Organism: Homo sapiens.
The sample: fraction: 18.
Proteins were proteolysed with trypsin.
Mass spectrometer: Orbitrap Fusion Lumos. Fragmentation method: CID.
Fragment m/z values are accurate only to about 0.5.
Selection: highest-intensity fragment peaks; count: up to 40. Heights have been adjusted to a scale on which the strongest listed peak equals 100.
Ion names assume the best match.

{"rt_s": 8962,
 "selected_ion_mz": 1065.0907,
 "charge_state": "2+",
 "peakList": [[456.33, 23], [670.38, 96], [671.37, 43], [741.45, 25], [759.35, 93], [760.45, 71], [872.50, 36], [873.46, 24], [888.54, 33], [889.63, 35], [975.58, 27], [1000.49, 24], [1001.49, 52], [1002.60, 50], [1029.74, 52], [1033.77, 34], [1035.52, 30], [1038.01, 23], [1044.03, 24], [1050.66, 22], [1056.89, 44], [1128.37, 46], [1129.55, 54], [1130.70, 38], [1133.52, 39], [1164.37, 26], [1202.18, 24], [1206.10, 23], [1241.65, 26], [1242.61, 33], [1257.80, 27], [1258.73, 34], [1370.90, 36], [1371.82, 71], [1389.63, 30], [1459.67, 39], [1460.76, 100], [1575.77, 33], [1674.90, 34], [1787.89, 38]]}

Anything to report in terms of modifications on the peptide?
Yes. Modification entry: a TMT 6/10/11-plex tag on the N-terminus and carbamidomethylation on C13.

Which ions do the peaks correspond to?
759.35 → y6
872.50 → y7
1000.49 → y8
1128.37 → y9
1241.65 → y10
1459.67 → y12
456.33 → b2
670.38 → b4
741.45 → b5
888.54 → b6
1001.49 → b7
1129.55 → b8
1257.80 → b9
1370.90 → b10
1056.89 → parent-NH3^2
671.37 → b4 M+1
873.46 → y7 M+1
1130.70 → b8 M+1

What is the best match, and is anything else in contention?
[TMT6plex]-LIVDAFLQQLPNC[Carbamidomethyl]VNR
Estimated probability: 99%
Runners-up: none

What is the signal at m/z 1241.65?
The signal at m/z 1241.65 corresponds to y10, namely the last 10 residues (LQQLPNCVNR), charge 1+.

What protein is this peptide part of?
Regulator of nonsense transcripts 2 (UPF2, Q9HAU5), residues 566 to 581.

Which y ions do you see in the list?
y6, y7, y8, y9, y10 and y12.